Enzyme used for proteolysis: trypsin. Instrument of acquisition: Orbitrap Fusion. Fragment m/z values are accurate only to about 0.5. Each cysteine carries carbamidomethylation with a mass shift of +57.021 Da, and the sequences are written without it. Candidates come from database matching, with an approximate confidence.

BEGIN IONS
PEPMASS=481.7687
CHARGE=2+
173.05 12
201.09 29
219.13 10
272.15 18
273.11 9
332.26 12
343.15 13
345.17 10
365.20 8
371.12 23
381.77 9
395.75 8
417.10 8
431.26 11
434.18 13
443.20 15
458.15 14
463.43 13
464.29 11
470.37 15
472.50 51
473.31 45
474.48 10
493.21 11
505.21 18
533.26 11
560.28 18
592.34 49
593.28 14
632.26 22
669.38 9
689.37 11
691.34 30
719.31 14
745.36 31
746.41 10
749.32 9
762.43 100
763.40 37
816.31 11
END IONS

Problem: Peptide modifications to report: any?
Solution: Modifications to report: none.

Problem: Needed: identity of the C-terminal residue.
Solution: Lysine [K].

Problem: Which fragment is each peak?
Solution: 173.05 = a2+ | 201.09 = b2+ | 272.15 = b3+ | 343.15 = a4+ | 365.20 = y3+ | 371.12 = b4+ | 381.77 = y7++ | 470.37 = b5+ | 472.50 = precursor-H2O++ | 493.21 = y4+ | 592.34 = y5+ | 593.28 = y5+ 13C | 669.38 = b7+ | 691.34 = y6+ | 762.43 = y7+ | 763.40 = y7+ 13C | 816.31 = b8+

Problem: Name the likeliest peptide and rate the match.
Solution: AEAVVQAFK (99%)

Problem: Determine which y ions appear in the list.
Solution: y3, y4, y5, y6 and y7.

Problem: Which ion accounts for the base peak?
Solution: The peak at m/z 762.43 is y7+: the last 7 residues (AVVQAFK), charge 1+.